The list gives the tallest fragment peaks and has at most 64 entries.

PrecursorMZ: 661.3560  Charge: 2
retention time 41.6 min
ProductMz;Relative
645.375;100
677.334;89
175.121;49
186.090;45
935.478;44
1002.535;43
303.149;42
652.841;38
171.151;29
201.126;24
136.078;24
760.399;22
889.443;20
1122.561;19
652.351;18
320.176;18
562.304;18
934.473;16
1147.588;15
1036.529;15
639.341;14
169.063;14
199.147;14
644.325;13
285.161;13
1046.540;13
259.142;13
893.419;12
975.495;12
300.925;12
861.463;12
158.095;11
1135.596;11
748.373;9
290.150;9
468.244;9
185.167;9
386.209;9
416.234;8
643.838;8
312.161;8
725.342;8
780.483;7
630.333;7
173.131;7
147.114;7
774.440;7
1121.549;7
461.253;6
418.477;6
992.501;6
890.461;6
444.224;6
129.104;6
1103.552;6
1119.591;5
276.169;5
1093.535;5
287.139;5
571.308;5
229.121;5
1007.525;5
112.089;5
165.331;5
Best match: YRIEDALNATR
Certainty: very high, 99%
Chemical formula: C56H92N18O19 | Monoisotopic mass: 1320.6786 Da | Matched intensity: 62% | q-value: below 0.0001
Assigned peaks: y1 (175.121), y2 (276.169), y4 (461.253), y6 (645.375), y7 (760.399), y8 (889.443), y9 (1002.535), b2 (320.176), b4 (562.304), b5 (677.334), b6 (748.373), b7 (861.463), b8 (975.495), b9 (1046.540), b10 (1147.588), y1-NH3 (158.095), y2-NH3 (259.142), y4-NH3 (444.224), y10-NH3 2+ (571.308), b2-NH3 (303.149), b3-NH3 (416.234), a10 (1119.591), parent-H2O 2+ (652.351), parent-NH3 2+ (652.841), NA internal (186.090), NAT internal (287.139), immonium R-NH3 (112.089), immonium Y (136.078)

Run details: Sample conditions: material: bacterial cells; medium: meat simulation medium; time: exponential growth phase. Digestion: trypsin. MS2 spectra: HCD, acquired on Q Exactive HF-X.